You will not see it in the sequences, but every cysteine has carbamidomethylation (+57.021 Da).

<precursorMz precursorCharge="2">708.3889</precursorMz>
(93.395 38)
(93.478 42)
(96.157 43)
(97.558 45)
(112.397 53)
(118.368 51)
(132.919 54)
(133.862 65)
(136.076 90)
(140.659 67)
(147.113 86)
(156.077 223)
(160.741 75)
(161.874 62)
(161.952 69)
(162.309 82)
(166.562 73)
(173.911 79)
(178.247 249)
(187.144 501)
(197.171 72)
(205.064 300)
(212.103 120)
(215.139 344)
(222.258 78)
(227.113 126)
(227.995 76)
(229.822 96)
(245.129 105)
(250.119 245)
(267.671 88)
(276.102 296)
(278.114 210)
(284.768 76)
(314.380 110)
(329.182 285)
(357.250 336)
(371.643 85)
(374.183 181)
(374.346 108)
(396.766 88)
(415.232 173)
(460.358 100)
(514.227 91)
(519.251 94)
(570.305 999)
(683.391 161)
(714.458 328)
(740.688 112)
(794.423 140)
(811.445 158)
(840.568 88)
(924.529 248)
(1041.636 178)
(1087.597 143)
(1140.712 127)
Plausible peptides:
1. TLNYLQIPVFAH, probability 99%
Modified residues: none
Theoretical neutral mass: 1414.7609 Da
Cleavages seen: 9 of 11
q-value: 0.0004
Neutral mass: 1414.763 Da
Cleavage: one end was not made by the enzyme
Stretches of unproven order: T1-L2, P8-V9
Annotation: 570.305 y5+; 187.144 a2+; 215.139 b2+; 329.182 b3+; 924.529 y8+; 250.119 NY-CO internal; 156.077 y1+; 278.114 NY internal; 374.183 y3+; 415.232 PVFA internal; 683.391 y6+; 811.445 y7+; 1087.597 y9+; 794.423 y7-NH3+; 227.113 y2+; 136.076 immonium Y

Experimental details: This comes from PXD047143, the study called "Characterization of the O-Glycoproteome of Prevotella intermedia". Sample: Prevotella intermedia ATCC 25611 = DSM 20706. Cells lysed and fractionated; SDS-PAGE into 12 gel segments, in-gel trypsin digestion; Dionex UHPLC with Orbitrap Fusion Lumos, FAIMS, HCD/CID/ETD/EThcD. Experimental condition: strain: ATCC 25611. Proteolysis: trypsin. Spectra were acquired on Orbitrap Fusion Lumos.